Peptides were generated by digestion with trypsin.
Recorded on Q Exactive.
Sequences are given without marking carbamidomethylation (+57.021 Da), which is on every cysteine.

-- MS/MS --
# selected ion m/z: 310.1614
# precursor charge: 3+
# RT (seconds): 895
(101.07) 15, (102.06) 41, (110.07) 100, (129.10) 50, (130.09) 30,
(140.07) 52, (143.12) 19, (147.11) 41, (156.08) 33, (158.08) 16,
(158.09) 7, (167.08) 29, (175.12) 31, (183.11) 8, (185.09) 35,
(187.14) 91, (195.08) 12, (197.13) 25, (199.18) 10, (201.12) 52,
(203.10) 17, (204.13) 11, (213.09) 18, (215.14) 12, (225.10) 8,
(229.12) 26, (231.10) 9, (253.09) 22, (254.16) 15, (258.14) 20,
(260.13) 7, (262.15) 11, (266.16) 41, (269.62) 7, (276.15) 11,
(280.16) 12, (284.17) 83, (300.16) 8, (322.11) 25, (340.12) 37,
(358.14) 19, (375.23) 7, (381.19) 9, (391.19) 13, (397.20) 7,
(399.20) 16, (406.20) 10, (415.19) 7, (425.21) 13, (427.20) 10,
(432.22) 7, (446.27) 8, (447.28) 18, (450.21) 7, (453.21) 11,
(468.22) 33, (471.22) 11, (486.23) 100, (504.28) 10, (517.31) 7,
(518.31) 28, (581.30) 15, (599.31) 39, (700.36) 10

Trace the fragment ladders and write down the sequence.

The 3+ precursor ion, m/z 310.1614, has neutral mass 927.462 Da.

y ladder, read from the C-terminal end, beginning with water plus a proton (19.018):
y1 147.11: +128.09 = K
y2 284.17: +137.06 = H
y3 399.20: +115.03 = D
y4 486.23: +87.03 = S
y5 599.31: +113.08 = L/I
y6 700.36: +101.05 = T
How far from the last y ion to MH+? 228.11 = possibly D + L/I, or E + V, or M + P

Combined: [gap 228.11]TLSDHK. These steps give only the mass of each gap. L is written for L/I.

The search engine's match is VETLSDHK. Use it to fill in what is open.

VE accounts for the 228.11 gap (calc. 228.111).
The peptide's calculated mass is 927.466 Da.

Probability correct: 99%
Peak labels: 102.06 imm(E), 110.07 imm(H), 129.10 y1-H2O, 130.09 y1-NH3, 147.11 y1, 201.12 a2, 229.12 b2, 266.16 y2-H2O, 284.17 y2, 300.16 y5²⁺, 322.11 SDH-H2O internal, 340.12 SDH internal, 381.19 y3-H2O, 399.20 y3, 406.20 y7-H2O²⁺, 453.21 LSDH internal, 468.22 y4-H2O, 486.23 y4, 581.30 y5-H2O, 599.31 y5, 700.36 y6